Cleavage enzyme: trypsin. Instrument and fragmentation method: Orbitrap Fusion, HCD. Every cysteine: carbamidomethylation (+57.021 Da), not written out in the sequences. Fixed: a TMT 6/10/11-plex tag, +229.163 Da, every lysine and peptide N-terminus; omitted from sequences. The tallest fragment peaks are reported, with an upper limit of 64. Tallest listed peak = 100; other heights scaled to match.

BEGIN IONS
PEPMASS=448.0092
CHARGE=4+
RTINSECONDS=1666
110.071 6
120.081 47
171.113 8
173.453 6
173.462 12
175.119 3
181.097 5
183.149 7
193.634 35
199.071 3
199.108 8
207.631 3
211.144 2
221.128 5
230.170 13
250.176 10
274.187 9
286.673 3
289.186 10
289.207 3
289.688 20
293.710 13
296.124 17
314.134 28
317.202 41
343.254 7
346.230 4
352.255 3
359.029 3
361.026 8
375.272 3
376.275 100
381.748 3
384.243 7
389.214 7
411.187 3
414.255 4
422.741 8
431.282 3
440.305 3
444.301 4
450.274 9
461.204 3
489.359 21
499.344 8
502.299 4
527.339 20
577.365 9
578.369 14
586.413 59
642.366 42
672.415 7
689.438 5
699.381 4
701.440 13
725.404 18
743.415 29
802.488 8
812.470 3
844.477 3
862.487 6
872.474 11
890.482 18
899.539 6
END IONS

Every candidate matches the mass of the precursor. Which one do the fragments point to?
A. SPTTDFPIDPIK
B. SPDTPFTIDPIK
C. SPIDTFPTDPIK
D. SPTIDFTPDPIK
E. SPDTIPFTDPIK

Best fit: C
Ion matches (b and y): 7 for A, 7 for B, 14 for C, 11 for D and 9 for E.

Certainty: confident, 99%
Peak annotations: 120.081 -> Imm-F, 171.113 -> int PT-CO, 181.097 -> int PT-H2O, 183.149 -> int PI-CO, 199.108 -> int PT, 211.144 -> int PI, 230.170 -> tag ion, 289.207 -> a1, 293.710 -> y3++, 296.124 -> int PTD-H2O, 314.134 -> int PTD, 317.202 -> b1, 376.275 -> y1, 411.187 -> int PTDP, 414.255 -> b2, 450.274 -> y6++, 461.204 -> int DTFP, 489.359 -> y2, 499.344 -> a3, 527.339 -> b3, 586.413 -> y3, 642.366 -> b4, 701.440 -> y4, 725.404 -> b5-H2O, 743.415 -> b5, 802.488 -> y5, 862.487 -> a6, 872.474 -> b6-H2O, 890.482 -> b6, 899.539 -> y6